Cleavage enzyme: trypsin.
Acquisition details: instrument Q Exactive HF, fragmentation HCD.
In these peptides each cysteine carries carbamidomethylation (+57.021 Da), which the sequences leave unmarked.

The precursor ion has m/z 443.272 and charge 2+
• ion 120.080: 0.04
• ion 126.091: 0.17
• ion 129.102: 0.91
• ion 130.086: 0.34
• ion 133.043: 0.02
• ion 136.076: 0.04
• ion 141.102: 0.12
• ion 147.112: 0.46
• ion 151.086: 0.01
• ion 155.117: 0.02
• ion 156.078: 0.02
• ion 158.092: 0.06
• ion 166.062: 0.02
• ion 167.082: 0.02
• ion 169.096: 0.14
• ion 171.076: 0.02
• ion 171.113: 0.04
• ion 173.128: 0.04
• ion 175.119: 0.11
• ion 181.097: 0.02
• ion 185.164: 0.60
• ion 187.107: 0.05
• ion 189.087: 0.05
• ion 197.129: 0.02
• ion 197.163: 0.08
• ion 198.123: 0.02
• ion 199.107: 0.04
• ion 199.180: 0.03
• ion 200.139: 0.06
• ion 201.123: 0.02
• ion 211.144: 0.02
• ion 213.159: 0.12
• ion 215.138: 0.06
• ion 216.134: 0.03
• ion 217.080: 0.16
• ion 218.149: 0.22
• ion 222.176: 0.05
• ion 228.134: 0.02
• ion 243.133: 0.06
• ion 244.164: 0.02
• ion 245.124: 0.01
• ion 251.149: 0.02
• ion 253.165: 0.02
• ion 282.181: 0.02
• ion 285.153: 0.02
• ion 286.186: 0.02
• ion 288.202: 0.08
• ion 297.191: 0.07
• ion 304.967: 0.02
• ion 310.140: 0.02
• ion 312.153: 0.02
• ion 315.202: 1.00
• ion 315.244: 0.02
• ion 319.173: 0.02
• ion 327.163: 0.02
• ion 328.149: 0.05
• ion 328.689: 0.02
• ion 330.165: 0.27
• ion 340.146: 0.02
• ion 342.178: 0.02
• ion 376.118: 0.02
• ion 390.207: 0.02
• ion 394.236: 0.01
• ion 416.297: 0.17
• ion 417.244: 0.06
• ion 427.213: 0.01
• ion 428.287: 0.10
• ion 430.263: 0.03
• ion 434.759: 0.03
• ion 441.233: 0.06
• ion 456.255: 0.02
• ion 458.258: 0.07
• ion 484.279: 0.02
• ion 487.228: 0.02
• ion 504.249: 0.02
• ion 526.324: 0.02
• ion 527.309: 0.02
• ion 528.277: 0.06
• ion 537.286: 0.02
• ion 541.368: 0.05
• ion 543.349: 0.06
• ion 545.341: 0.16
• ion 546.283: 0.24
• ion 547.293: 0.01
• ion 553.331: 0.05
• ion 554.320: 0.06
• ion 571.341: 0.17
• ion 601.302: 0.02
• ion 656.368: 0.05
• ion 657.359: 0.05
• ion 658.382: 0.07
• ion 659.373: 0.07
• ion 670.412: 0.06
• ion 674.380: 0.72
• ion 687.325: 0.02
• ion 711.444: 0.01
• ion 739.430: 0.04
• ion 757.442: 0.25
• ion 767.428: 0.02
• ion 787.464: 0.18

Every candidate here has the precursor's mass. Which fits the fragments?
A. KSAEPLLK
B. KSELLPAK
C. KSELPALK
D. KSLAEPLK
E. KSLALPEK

KSELLPAK (B). The number of matched b and y ions is 5 for A, 11 for B, 8 for C, 5 for D and 5 for E.

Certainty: firm
What each peak is: 147.11 y1 | 218.15 y2 | 315.20 y3 | 428.29 y4 | 541.37 y5 | 670.41 y6 | 757.44 y7 | 216.13 b2 | 458.26 b4 | 571.34 b5 | 739.43 b7 | 129.10 y1-H2O | 130.09 y1-NH3 | 200.14 y2-H2O | 201.12 y2-NH3 | 297.19 y3-H2O | 198.12 b2-H2O | 199.11 b2-NH3 | 327.16 b3-H2O | 328.15 b3-NH3 | 441.23 b4-NH3 | 553.33 b5-H2O | 554.32 b5-NH3 | 430.26 a4 | 543.35 a5 | 434.76 precursor-NH3(2+) | 282.18 LPA internal | 312.15 SEL-H2O internal | 330.17 SEL internal